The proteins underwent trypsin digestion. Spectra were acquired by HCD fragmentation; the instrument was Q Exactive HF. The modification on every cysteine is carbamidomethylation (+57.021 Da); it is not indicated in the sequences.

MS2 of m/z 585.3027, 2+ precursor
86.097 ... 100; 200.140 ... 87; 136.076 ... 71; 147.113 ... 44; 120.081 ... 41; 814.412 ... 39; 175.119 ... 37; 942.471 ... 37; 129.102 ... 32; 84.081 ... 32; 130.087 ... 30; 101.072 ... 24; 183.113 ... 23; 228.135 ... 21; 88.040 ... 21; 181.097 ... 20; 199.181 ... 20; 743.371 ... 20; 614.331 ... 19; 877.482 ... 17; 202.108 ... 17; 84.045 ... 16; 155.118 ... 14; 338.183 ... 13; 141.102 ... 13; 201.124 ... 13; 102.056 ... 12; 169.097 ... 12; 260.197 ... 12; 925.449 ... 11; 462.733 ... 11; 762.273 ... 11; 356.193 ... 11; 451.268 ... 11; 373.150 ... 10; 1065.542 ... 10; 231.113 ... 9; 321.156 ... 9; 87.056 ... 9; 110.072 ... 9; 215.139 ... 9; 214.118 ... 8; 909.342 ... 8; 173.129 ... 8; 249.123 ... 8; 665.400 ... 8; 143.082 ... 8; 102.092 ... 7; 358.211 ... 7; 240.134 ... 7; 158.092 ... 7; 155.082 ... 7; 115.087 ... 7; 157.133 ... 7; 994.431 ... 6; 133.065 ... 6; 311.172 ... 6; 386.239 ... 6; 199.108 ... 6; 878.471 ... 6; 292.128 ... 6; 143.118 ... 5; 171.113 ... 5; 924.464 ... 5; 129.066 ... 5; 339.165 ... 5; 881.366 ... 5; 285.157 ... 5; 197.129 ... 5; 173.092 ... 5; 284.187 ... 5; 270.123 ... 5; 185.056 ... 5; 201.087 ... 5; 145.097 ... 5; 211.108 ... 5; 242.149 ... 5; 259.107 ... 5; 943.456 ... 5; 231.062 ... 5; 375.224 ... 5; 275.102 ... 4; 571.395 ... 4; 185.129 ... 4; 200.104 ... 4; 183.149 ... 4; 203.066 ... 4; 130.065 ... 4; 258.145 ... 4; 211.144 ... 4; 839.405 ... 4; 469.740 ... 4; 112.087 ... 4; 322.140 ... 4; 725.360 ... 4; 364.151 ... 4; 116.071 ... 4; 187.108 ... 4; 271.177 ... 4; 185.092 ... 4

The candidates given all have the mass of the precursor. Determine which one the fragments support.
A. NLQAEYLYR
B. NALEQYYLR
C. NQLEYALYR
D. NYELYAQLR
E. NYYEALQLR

Option A. Count of matched b and y ions: 9 for A, 3 for B, 5 for C, 1 for D and 1 for E.

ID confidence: 99%
Matched peaks:
84.045,Imm-E-H2O
86.097,Imm-L/I
87.056,a1
101.072,Imm-Q
102.056,Imm-E
112.087,Imm-R-NH3
136.076,Imm-Y
158.092,y1-NH3
173.092,internal-AE-CO
175.119,y1
200.104,internal-QA
200.140,a2
201.087,internal-AE
211.108,b2-NH3
228.135,b2
242.149,internal-LQ
321.156,y2-NH3
338.183,y2
339.165,b3-NH3
356.193,b3
364.151,internal-AEY
451.268,y3
462.733,y7-H2O++
614.331,y4
725.360,y5-H2O
743.371,y5
814.412,y6
924.464,y7-H2O
925.449,y7-NH3
942.471,y7